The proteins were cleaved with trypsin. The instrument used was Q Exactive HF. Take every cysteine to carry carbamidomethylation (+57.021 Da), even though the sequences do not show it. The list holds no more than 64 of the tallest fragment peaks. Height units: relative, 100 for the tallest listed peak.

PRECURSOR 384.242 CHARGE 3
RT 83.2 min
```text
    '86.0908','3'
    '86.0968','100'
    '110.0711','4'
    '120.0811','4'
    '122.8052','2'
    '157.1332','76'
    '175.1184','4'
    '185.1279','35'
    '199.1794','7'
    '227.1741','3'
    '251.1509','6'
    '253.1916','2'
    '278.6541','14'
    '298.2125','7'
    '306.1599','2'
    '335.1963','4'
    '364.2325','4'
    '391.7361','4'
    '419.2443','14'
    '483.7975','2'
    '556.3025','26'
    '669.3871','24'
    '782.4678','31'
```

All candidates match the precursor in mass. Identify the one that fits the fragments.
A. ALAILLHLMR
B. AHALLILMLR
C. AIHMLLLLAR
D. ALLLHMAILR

A - ALAILLHLMR. Compare the matched b and y ions: 11 for A, 2 for B, 3 for C and 4 for D.

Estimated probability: 99%
Annotated peaks:
86.0968,Imm-L/I
110.0711,Imm-H
157.1332,a2
175.1184,y1
185.1279,b2
199.1794,int IL-CO
227.1741,int IL
251.1509,int LH
278.6541,y4++
298.2125,int LAI
306.1599,y2
335.1963,y5++
364.2325,int LLH
391.7361,y6++
419.2443,y3
483.7975,y8++
556.3025,y4
669.3871,y5
782.4678,y6